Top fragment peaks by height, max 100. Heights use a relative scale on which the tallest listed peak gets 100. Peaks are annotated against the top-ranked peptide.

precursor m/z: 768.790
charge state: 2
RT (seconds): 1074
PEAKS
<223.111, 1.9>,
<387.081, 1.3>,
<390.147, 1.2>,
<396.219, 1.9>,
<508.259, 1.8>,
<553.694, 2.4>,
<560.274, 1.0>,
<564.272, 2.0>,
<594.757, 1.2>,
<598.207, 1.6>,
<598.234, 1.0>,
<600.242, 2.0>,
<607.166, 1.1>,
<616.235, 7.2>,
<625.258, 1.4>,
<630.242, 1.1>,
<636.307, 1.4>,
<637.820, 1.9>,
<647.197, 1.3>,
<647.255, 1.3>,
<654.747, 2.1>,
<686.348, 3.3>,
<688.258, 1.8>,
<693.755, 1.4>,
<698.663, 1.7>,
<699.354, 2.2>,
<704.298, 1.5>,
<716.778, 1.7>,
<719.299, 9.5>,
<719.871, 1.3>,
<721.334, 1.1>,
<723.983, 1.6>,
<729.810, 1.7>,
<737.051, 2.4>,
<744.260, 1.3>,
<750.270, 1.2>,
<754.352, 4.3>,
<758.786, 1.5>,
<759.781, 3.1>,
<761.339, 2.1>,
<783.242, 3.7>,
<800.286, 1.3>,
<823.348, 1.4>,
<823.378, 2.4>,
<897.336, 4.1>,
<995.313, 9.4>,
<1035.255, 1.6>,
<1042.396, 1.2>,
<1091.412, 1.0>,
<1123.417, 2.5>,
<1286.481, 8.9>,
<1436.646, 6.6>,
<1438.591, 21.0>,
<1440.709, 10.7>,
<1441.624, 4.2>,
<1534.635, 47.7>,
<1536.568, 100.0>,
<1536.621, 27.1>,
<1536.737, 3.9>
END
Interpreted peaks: 390.15 [y2+ +Y[Phospho]K] | 616.24 [y4+ +PE] | 783.24 [y5+ +S[Phospho]] | 995.31 [y7+ +PD] | 1123.42 [y8+ +K] | 1286.48 [y9+ +Y] | 754.35 [b6+] | 598.23 [y4-H2O+] | 800.29 [y6-H3PO4+] | 897.34 [y7-H3PO4+] | 553.69 [y8-NH3++] | 594.76 [y9-H3PO4++] | 823.35 [b7-H3PO4+] | 223.11 [a2+] | 759.78 [parent-H2O++] | 1536.57 [parent+]
Match: SYYKPDS[Phospho]PEY[Phospho]K
How sure: near certain, 99%
Competing matches: nothing close
Chemical formula: C64H91N13O27P2
Calculated mass: 1535.5623 Da
Share of listed intensity explained: 45%
Bond coverage: 6 of 10
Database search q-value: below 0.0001
Protein match: Protein polybromo-1 (PBRM1, Q86U86)
Species: Homo sapiens
Residues the ladder does not order: S1-Y2, P5-D6, P8-E9, Y10-K11

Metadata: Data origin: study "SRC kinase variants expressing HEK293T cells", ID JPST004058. Sampled organism(s): Homo sapiens. The digestion used trypsin.